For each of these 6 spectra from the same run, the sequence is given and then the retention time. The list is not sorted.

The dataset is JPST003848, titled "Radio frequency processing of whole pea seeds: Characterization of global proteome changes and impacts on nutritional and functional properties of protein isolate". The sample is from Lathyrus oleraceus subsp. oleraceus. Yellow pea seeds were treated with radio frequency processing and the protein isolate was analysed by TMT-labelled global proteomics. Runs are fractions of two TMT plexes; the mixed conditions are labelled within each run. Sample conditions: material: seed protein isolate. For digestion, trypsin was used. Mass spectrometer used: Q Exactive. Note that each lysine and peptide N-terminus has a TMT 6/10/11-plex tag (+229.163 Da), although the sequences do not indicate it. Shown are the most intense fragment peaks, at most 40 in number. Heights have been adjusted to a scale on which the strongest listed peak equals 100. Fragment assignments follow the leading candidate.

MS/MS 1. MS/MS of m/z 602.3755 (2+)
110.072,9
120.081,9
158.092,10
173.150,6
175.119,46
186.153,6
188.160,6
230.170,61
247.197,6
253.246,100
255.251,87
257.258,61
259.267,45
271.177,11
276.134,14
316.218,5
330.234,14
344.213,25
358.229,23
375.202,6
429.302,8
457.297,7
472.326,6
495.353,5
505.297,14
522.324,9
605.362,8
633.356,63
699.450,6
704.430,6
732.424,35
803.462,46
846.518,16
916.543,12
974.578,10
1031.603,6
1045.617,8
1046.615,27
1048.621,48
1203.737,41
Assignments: 175.119 -> y1 +R, 472.326 -> y4 +ALL, 699.450 -> y6 +QV, 846.518 -> y7 +F, 358.229 -> b1 +Q, 505.297 -> b2 +F, 633.356 -> b3 +Q, 732.424 -> b4 +V, 803.462 -> b5 +A, 916.543 -> b6 +L, 158.092 -> y1-NH3, 271.177 -> y2-NH3, 330.234 -> a1, 605.362 -> a3, 704.430 -> a4, 1203.737 -> parent, 375.202 -> FQV internal, 120.081 -> imm F, 230.170 -> intact tag
Ranking:
1) QFQVALLR, probability 99%
RT (min): 56.3

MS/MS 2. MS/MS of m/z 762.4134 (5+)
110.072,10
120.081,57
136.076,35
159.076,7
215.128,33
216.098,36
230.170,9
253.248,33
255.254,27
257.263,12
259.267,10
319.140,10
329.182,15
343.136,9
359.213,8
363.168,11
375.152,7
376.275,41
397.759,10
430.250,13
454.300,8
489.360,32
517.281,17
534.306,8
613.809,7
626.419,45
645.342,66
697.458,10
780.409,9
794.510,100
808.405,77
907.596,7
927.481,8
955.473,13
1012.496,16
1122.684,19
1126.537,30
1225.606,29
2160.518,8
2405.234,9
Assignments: 376.275 -> y1 +K, 489.360 -> y2 +L, 626.419 -> y3 +H, 697.458 -> y4 +A, 794.510 -> y5 +P, 397.759 -> y5++, 907.596 -> y6 +L, 454.300 -> y6++, 1122.684 -> y8 +TN, 359.213 -> b1 +E, 430.250 -> b2 +A, 517.281 -> b3 +S, 645.342 -> b4 +Q, 808.405 -> b5 +Y, 955.473 -> b6 +F, 1012.496 -> b7 +G, 1126.537 -> b8 +N, 1225.606 -> b9 +V, 780.409 -> a5, 927.481 -> a6, 159.076 -> AS internal, 216.098 -> SQ internal, 319.140 -> FGN internal, 329.182 -> LSQ internal, 363.168 -> SQF internal, 375.152 -> SATD internal, 110.072 -> imm H, 120.081 -> imm F, 136.076 -> imm Y, 230.170 -> intact tag
Ranking:
1) EASQYFGNVLSQFVTNLASATDITNLPAHLK, probability 99%
RT (min): 105.6

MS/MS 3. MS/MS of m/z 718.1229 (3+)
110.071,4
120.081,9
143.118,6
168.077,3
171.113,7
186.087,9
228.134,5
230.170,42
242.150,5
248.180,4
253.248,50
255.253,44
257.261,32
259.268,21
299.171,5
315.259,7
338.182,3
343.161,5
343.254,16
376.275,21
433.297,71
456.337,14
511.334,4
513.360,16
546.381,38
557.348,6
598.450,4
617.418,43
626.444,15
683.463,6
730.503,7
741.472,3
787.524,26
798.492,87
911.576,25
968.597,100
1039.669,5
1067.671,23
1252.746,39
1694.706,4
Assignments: 376.275 -> y1 +K, 433.297 -> y2 +G, 546.381 -> y3 +I, 617.418 -> y4 +A, 730.503 -> y5 +I, 787.524 -> y6 +G, 343.254 -> b1 +I, 456.337 -> b2 +L, 513.360 -> b3 +G, 626.444 -> b4 +L, 683.463 -> b5 +G, 798.492 -> b6 +D, 911.576 -> b7 +L, 968.597 -> b8 +G, 1067.671 -> b9 +V, 1252.746 -> b11 +QG, 315.259 -> a1, 598.450 -> a4, 1039.669 -> a9, 143.118 -> LG-CO internal, 171.113 -> LG internal, 186.087 -> QG internal, 228.134 -> VQ internal, 242.150 -> GIA internal, 299.171 -> QGI internal, 343.161 -> GLGD internal, 230.170 -> intact tag
Ranking:
1) ILGLGDLGVQGIGIAIGK, probability 99%
RT (min): 91.7

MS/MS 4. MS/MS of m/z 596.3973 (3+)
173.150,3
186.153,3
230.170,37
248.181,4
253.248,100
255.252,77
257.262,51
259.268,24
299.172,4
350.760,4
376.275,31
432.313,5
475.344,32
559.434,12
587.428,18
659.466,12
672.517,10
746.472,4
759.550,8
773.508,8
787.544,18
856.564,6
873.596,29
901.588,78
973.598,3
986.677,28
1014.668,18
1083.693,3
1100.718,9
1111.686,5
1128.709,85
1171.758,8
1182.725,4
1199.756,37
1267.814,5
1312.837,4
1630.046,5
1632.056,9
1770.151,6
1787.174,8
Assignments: 376.275 -> y1 +K, 475.344 -> y2 +V, 659.466 -> y4 +AI, 773.508 -> y5 +N, 587.428 -> b1 +K, 350.760 -> b2++ +I, 787.544 -> b3 +S, 901.588 -> b4 +N, 1014.668 -> b5 +I, 1128.709 -> b6 +N, 1199.756 -> b7 +A, 1312.837 -> b8 +I, 1111.686 -> b6-NH3, 1182.725 -> b7-NH3, 559.434 -> a1, 672.517 -> a2, 759.550 -> a3, 873.596 -> a4, 986.677 -> a5, 1100.718 -> a6, 1171.758 -> a7, 1787.174 -> parent, 299.172 -> INA internal, 230.170 -> intact tag
Ranking:
1) KISNINAIVK, probability 99%
RT (min): 48.6

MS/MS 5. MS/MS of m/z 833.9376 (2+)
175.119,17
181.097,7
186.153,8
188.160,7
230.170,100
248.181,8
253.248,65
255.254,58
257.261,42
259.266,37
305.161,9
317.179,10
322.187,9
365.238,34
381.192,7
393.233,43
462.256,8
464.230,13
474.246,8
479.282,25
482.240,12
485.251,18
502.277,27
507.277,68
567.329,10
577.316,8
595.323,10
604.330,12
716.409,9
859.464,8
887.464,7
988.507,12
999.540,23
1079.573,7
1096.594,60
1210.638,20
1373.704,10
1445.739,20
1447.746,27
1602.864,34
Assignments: 175.119 -> y1 +R, 322.187 -> y2 +F, 393.233 -> b1 +Y, 507.277 -> b2 +N, 604.330 -> b3 +P, 887.464 -> b5 +PW, 988.507 -> b6 +T, 305.161 -> y2-NH3, 502.277 -> y4-CH4SO, 716.409 -> y6-CH4SO, 999.540 -> y8-CH4SO, 1096.594 -> y9-CH4SO, 1210.638 -> y10-CH4SO, 365.238 -> a1, 479.282 -> a2, 859.464 -> a5, 381.192 -> PPW internal, 482.240 -> PPWT internal, 595.323 -> PPWTI internal, 230.170 -> intact tag
Ranking:
1) YNPPWTIPM[Oxidation]FR, probability 99%
RT (min): 68.8

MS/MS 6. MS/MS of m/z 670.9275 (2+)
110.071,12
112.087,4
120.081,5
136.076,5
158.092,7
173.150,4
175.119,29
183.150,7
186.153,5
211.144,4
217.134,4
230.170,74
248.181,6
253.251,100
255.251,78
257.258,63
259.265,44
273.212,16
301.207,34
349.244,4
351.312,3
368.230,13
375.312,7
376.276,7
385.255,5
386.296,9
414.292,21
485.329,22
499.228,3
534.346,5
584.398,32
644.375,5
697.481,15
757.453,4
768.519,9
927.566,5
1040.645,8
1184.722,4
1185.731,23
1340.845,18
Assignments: 175.119 -> y1 +R, 385.255 -> y3 +PL, 644.375 -> y6 +ATS, 757.453 -> y7 +I, 927.566 -> y9 +AV, 1040.645 -> y10 +L, 301.207 -> b1 +A, 414.292 -> b2 +L, 485.329 -> b3 +A, 584.398 -> b4 +V, 697.481 -> b5 +I, 768.519 -> b6 +A, 158.092 -> y1-NH3, 368.230 -> y3-NH3, 273.212 -> a1, 386.296 -> a2, 1340.845 -> parent, 112.087 -> imm R-NH3, 230.170 -> intact tag
Ranking:
1) ALAVIATSPLR, probability 99%
RT (min): 60.6